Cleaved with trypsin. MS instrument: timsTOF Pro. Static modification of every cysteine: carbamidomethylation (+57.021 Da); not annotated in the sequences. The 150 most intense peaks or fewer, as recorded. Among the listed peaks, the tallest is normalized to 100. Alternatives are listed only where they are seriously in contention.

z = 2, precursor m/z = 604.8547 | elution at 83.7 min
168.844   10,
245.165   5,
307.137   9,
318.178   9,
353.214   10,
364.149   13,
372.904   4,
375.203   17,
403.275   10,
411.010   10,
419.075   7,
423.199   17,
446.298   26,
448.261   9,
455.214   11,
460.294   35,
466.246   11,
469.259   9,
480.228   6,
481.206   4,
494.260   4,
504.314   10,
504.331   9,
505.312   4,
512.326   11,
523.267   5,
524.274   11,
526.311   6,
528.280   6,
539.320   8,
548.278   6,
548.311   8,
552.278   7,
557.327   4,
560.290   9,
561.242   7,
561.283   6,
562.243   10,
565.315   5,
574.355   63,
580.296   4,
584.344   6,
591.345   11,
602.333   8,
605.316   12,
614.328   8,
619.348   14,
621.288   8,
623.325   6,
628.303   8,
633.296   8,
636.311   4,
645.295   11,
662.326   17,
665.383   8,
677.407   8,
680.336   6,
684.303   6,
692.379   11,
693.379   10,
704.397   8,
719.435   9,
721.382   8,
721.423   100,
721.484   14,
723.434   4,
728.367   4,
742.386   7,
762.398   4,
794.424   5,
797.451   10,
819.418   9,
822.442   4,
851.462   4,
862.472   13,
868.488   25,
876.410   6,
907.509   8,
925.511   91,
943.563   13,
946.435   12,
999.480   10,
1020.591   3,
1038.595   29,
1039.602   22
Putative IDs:
  GIIGFFQVTVK (50%)
  GILGFFQVTVK (50%)
What each peak is (top candidate): 446.298 (y_4); 574.355 (y_5 +Q); 721.423 (y_6 +F); 868.488 (y_7 +F); 925.511 (y_8 +G); 1038.595 (y_9 +I); 862.472 (b_8); 557.327 (y_5-NH3); 704.397 (y_6-NH3); 851.462 (y_7-NH3); 907.509 (y_8-H2O); 1020.591 (y_9-H2O); 318.178 (int(IGF)); 375.203 (int(FQV)); 423.199 (int(FFQ)); 1039.602 (y_9 M+1)